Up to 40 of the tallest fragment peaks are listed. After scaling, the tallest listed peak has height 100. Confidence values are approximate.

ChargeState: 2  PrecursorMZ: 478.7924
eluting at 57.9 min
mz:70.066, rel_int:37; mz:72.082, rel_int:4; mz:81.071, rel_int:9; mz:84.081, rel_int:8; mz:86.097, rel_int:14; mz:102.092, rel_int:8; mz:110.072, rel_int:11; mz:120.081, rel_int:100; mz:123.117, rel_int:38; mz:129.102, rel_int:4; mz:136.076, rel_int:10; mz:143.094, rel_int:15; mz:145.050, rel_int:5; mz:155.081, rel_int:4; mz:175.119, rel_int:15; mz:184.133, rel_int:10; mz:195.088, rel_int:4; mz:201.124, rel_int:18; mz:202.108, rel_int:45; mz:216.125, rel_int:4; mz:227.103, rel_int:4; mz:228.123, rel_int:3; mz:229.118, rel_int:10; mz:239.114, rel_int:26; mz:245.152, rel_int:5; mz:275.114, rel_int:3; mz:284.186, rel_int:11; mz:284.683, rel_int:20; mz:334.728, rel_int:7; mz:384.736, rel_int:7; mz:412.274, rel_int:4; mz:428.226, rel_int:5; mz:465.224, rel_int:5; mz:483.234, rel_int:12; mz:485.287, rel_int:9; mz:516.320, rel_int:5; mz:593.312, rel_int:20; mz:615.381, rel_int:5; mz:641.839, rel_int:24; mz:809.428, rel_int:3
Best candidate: DLLVGQIAK 85%
Modified residues: none | Calculated monoisotopic mass: 955.5702 Da | Mass error: +0.0 ppm | Share of listed intensity explained: 12% | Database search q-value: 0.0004 | Protein: Chaperone protein DnaK (dnaK, D1J774) | Protein positions: 51-59 | Species: Ectocarpus siliculosus | Precursor neutral mass: 955.570 Da | Residues whose order the peaks leave open: D1-L2, G5-K9
Peak labels: 516.320 -> y(5), 615.381 -> y(6), 229.118 -> b(2), 129.102 -> y(1)-H2O, 201.124 -> a(2), 72.082 -> immonium V, 84.081 -> immonium K-NH3, 86.097 -> immonium L/I

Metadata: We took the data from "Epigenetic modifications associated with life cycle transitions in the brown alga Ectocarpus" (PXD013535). Origin (species): Ectocarpus siliculosus. Sample details: strain: Ec32; material: histones from isolated nuclei; extract: acid-extracted histones, SDS-PAGE gel band, protease digest. Proteolysis was carried out with trypsin. The instrument in this experiment was Q Exactive HF-X; ions were fragmented by HCD.